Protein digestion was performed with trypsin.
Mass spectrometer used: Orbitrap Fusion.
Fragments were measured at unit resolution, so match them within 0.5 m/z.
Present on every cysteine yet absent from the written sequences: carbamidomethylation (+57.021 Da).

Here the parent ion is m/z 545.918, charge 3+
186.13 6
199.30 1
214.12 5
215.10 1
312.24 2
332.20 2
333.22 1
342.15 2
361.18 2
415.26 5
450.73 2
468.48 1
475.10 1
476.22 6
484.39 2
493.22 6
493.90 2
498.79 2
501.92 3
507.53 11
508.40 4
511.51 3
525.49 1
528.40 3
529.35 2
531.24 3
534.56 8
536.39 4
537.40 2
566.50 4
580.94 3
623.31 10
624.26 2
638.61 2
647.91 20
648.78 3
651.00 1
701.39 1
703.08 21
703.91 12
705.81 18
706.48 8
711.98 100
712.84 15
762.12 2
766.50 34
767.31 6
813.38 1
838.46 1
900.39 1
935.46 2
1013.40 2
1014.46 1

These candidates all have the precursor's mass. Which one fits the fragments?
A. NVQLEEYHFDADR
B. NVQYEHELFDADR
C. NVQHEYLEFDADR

NVQYEHELFDADR, listed as B.

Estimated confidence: 0.99
Peak assignments:
476.22 y4
623.31 y5
501.92 y8^2
566.50 y9^2
647.91 y10^2
711.98 y11^2
214.12 b2
342.15 b3
900.39 b7
1013.40 b8
507.53 b8^2
580.94 b9^2
703.08 y11-H2O^2
186.13 a2
624.26 y5 13C
1014.46 b8 13C